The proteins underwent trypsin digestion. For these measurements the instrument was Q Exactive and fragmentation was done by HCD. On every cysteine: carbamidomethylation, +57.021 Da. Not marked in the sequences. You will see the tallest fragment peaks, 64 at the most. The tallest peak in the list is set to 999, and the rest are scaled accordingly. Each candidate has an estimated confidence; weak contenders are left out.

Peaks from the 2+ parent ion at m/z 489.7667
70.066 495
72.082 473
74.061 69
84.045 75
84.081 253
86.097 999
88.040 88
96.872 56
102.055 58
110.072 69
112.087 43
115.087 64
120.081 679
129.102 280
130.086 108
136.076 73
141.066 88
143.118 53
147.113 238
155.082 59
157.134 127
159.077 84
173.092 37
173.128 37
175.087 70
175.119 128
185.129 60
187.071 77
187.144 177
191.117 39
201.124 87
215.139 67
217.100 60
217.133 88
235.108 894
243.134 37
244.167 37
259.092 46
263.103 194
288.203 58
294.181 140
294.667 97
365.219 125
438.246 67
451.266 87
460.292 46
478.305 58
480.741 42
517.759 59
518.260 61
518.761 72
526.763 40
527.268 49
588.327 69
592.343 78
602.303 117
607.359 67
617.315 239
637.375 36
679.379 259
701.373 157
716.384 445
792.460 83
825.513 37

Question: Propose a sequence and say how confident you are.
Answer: ADISLNAFK [98%]

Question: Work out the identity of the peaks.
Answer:
y1: 147.11
y2: 294.18
y3: 365.22
y5: 592.34
y6: 679.38
y7: 792.46
b2: 187.07
y1-H2O: 129.10
y1-NH3: 130.09
a2: 159.08
immonium K-NH3: 84.08
immonium L/I: 86.10
immonium D: 88.04
immonium F: 120.08

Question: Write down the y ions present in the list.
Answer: y1, y2, y3, y5, y6 and y7.